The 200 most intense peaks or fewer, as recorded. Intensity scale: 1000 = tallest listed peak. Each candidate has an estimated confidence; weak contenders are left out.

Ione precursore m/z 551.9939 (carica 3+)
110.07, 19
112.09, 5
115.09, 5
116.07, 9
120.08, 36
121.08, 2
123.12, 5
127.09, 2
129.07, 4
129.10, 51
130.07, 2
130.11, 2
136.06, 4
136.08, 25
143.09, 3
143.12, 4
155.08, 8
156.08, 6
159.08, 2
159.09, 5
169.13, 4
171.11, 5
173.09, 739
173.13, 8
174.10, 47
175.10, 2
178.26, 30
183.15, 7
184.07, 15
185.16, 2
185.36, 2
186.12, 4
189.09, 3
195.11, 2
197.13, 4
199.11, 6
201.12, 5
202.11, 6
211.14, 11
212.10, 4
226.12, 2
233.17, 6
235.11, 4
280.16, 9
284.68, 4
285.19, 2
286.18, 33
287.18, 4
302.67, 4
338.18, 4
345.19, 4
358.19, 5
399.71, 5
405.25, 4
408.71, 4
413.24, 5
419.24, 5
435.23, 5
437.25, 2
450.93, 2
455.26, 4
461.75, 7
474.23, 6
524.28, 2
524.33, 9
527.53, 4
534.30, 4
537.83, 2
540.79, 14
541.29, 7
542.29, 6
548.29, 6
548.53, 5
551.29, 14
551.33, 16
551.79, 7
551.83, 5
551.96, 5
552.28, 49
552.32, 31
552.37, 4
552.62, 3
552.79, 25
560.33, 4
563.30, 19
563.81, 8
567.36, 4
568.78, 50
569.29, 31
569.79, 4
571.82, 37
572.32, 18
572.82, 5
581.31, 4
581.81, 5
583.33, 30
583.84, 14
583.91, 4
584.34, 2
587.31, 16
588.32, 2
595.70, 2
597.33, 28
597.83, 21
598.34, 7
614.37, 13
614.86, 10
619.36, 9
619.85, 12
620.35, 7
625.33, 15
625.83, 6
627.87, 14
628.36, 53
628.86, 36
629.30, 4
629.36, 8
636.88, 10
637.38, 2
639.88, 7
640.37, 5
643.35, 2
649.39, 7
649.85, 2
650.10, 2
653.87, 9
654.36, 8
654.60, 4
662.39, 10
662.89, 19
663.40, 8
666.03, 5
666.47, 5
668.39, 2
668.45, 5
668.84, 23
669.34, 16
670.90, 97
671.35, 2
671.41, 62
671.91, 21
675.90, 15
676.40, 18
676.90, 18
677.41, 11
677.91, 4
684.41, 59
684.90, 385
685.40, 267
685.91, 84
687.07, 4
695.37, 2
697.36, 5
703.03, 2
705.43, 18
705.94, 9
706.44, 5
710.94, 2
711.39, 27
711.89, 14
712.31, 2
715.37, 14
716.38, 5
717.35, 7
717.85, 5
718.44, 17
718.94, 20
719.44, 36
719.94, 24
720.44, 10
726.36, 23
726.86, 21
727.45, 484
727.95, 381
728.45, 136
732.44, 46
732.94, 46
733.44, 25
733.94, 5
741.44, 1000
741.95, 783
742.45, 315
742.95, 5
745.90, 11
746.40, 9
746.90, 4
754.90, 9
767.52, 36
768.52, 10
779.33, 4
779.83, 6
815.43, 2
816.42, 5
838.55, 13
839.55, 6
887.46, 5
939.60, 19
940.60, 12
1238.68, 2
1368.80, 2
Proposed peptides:
1. TSREIQTAVRLLLPG, 0.99
Molecular formula: C72H128N22O22 | Theoretical neutral mass: 1652.9574 Da | Backbone bonds with an ion: 12 of 14 | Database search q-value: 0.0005 | Precursor neutral mass: 1652.960 Da | Order taken from the database: T1-S2, P14-G15
Assignments: imm R-NH3 at 112.09, int. AV-CO at 143.12, y2-H2O at 155.08, int. AV at 171.11, y2 at 173.09, y2 13C at 174.10, y2 13C2 at 175.10, int. LP-CO at 183.15, b2 at 189.09, int. LP at 211.14, y3 at 286.18, y3 13C at 287.18, b3 at 345.19, b6^2 at 358.19, b7-H2O^2 at 399.71, b7^2 at 408.71, b8-H2O^2 at 435.23, b4 at 474.23, b10-NH3^2 at 563.30, b10-NH3^2 13C at 563.81, b10^2 at 571.82, b10^2 13C at 572.32, b10^2 13C2 at 572.82, b5 at 587.31, b5 13C at 588.32, b11-H2O^2 at 619.36, b11-NH3^2 at 619.85, b11-NH3^2 13C at 620.35, b11^2 at 628.36, b11^2 13C at 628.86, b11^2 13C2 at 629.36, y6 at 668.45, b12-H2O^2 at 675.90, b12-NH3^2 at 676.40, b12-NH3^2 13C at 676.90, b12-NH3^2 13C2 at 677.41, b12-NH3^2 13C3 at 677.91, b12^2 at 684.90, b12^2 13C at 685.40, b12^2 13C2 at 685.91, b6 at 715.37, b6 13C at 716.38, b13-H2O^2 at 732.44, b13-H2O^2 13C at 732.94, b13-H2O^2 13C2 at 733.44, b13-H2O^2 13C3 at 733.94, b13^2 at 741.44, b13^2 13C at 741.95, b13^2 13C2 at 742.45, b13^2 13C3 at 742.95, y7 at 767.52, y7 13C at 768.52, b7 at 816.42, y8 at 838.55, y8 13C at 839.55, b8 at 887.46, y9 at 939.60, y9 13C at 940.60, b11-NH3 at 1238.68, b12 at 1368.80

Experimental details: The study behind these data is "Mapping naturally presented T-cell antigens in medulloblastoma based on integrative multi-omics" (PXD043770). In terms of species, the sample is from Homo sapiens. Recorded for this sample: material: brain tumor tissue; clinical group: medulloblastoma; extract: HLA class II immunoprecipitation (Tü39 and L243). Protease digestion: not performed. Measured on Orbitrap Fusion Lumos (HCD).